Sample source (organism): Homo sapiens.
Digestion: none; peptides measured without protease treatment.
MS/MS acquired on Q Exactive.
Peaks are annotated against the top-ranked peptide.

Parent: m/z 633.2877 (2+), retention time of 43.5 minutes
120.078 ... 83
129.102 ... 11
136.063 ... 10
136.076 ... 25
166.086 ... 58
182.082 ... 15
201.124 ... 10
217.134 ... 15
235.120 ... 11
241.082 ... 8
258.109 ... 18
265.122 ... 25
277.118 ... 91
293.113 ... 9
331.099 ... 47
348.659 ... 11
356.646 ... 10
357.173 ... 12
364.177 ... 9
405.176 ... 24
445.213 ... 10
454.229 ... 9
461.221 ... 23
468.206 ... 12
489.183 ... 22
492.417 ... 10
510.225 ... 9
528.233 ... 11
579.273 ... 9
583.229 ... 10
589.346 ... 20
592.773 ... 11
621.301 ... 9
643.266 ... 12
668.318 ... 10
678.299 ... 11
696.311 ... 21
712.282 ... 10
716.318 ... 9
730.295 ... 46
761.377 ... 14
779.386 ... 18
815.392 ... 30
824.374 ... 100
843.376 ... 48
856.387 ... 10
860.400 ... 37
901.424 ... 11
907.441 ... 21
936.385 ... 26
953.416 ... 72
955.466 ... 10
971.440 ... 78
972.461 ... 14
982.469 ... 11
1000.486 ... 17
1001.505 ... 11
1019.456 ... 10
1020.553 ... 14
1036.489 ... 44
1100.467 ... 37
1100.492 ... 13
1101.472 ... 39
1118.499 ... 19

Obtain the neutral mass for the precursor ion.
Neutral mass: 1264.561 Da; formula: (m/z − 1.00728) × 2.

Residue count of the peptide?
10 residues long.

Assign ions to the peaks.
166.086 is y1 | 217.134 is a2 | 277.118 is y2-18 | 356.646 is b6-18(2+) | 405.176 is y3-18 | 489.183 is b4-17 | 583.229 is internal PM(+15.99)NHS | 643.266 is b5 | 696.311 is internal PM(+15.99)NHSL | 712.282 is b6-18 | 730.295 is b6 | 779.386 is b7-64 | 815.392 is a7 | 843.376 is b7 | 856.387 is y7-18 | 907.441 is b8-64 | 953.416 is b8-18 | 971.440 is b8 | 1036.489 is b9-64 | 1100.492 is b9 | 1101.472 is y9-17 | 1118.499 is y9

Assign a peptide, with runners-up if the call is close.
1. FPM(+15.99)NHSLQEF (confidence 99%)

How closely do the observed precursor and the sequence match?
The m/z calculates to 633.2846, so the error is +4.9 ppm.

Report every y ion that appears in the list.
y1 and y9.